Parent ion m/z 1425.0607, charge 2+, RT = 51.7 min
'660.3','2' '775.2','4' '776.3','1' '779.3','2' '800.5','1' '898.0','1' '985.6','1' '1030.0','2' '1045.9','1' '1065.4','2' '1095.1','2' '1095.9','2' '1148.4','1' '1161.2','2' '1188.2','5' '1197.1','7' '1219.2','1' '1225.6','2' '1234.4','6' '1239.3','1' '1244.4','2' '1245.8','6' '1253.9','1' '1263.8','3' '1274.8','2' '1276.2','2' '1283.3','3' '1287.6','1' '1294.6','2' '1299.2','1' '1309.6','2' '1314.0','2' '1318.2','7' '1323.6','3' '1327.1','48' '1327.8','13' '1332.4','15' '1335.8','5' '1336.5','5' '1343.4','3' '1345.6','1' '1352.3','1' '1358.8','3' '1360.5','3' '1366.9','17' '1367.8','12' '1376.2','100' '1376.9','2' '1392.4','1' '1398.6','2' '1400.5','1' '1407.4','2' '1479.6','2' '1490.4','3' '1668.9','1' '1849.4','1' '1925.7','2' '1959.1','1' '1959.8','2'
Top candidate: ADGDWDDQEVLDYFS[Phospho]DKES[Phospho]AKQK
Assignment confidence: 70%
Other contenders: ADGDWDDQEVLDY[Phospho]FSDKES[Phospho]AKQK (confidence 20%); ADGDWDDQEVLDY[Phospho]FS[Phospho]DKESAKQK (confidence 5%)
The fragments leave the site open.
Source protein: Bcl-2-associated transcription factor 1 (Bclaf1, Q8K019)
Ions assigned (top candidate): 1376.2 parent-H3PO4++ | 1327.1 y10+ | 1332.4 y21++ | 1197.1 y19-H3PO4++ | 1245.8 y19++ | 775.2 b7+ | 1490.4 y11+ | 1294.6 y20-H2O++ | 776.3 b7+ 13C

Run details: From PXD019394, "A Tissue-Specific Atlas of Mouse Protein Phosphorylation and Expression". The specimen is from Mus musculus. Recorded for this sample: run type: fraction series; material: testis; extract: phosphopeptides, SCX-IMAC enrichment; fraction: 8. Enzymatic digestion was performed using trypsin. Mass spectrometer: LTQ Orbitrap. Fragmentation method: CID. MS2 resolution: low (0.5 m/z tolerance).